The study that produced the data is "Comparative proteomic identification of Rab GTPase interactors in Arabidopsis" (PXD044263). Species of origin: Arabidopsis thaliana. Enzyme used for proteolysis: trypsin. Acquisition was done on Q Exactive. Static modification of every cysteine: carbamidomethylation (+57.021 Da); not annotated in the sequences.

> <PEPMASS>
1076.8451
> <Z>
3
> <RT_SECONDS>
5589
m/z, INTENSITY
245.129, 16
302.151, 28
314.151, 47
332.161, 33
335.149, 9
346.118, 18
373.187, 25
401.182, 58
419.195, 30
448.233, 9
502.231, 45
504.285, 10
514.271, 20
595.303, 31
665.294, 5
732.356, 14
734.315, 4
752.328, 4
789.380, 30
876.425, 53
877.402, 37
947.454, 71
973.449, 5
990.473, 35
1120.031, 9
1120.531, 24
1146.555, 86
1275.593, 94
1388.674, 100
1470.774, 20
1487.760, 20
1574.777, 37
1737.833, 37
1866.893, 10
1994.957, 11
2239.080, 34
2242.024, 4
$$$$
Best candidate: SPFSIANCLPFGAEYSVLEAQASGHFICR
Confidence in the match: firm
Formula: C144H214N38O43S2
Theoretical neutral mass: 3227.5168 Da
Error: -1.0 ppm
Bond coverage: 19 of 28
Order not shown by the fragments: S1-F3, I5-C8, P10-F11, G12-A13, A20-Q21, C28-R29
Fragment annotation:
  335.149 y2
  448.233 y3
  595.303 y4
  732.356 y5
  789.380 y6
  876.425 y7
  947.454 y8
  1146.555 y10
  1275.593 y11
  1388.674 y12
  1487.760 y13
  1574.777 y14
  1737.833 y15
  1866.893 y16
  1994.957 y18
  2239.080 y20
  1120.031 y20++
  332.161 b3
  419.195 b4
  877.402 b8
  990.473 b9
  314.151 b3-H2O
  401.182 b4-H2O
  514.271 b5-H2O
  973.449 b9-NH3
  245.129 int. PF
  302.151 int. PFG
  346.118 int. ANC
  373.187 int. PFGA
  502.231 int. PFGAE
  665.294 int. PFGAEY
  1120.531 y20++ isotope